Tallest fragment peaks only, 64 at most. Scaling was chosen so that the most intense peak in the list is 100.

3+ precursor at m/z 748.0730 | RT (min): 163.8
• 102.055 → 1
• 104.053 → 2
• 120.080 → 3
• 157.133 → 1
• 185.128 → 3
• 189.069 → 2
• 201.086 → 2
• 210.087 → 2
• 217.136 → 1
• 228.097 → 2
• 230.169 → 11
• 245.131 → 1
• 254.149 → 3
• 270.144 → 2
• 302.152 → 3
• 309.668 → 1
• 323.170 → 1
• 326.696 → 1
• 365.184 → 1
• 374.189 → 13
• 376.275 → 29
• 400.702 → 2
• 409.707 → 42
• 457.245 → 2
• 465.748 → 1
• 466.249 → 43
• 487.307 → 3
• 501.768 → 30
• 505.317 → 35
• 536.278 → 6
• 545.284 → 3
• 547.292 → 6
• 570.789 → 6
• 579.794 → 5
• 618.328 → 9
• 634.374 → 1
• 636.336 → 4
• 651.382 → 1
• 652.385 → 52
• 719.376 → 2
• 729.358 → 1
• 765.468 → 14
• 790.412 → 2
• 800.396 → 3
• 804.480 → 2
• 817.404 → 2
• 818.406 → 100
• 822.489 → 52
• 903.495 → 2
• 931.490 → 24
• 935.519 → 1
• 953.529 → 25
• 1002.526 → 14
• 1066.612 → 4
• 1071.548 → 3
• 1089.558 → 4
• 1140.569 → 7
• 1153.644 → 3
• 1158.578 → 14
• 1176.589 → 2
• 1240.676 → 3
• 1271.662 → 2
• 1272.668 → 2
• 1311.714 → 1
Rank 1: [TMT6plex]-STEAEALASSLMGLFEK[TMT6plex]
P(correct): 0.99
Competing matches: none
Modifications: a TMT 6/10/11-plex tag on the N-terminus and a TMT 6/10/11-plex tag on K17
Chemical formula: C93[13C]8H166N20[15N]2O32S
Precursor mass error: +0.2 ppm
Backbone bonds with an ion: 13 of 16
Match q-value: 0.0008
Organism: Felis catus
Measured neutral mass: 2241.197 Da
Fragment annotation: 818.406 -> b6, 652.385 -> y3, 822.489 -> y5, 505.317 -> y2, 376.275 -> y1, 953.529 -> y6, 931.490 -> b7, 1158.578 -> b10-H2O, 1002.526 -> b8, 765.468 -> y4, 230.169 -> intact tag, 618.328 -> b4, 547.292 -> b3, 1066.612 -> y7, 1089.558 -> b9, 1071.548 -> b9-H2O, 302.152 -> int(LMG), 487.307 -> y2-H2O, 800.396 -> b6-H2O, 185.128 -> int(AL), 1240.676 -> y9, 120.080 -> F immonium, 1153.644 -> y8, 790.412 -> a6, 1272.668 -> b11-H2O isotope, 201.086 -> int(EA), 1176.589 -> b10, 804.480 -> y5-H2O, 1271.662 -> b11-H2O, 189.069 -> int(MG), 903.495 -> a7, 104.053 -> M immonium, 102.055 -> E immonium, 157.133 -> int(AL-CO), 1311.714 -> y10, 729.358 -> b5-H2O, 245.131 -> int(LM), 217.136 -> int(LM-CO), 634.374 -> y3-H2O, 935.519 -> y6-H2O, 326.696 -> y3++

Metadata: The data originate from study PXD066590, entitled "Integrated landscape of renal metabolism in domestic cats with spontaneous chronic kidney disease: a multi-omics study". Origin (species): Felis catus. Proteins were subjected to digestion with trypsin. Source instrument: Orbitrap Fusion Lumos.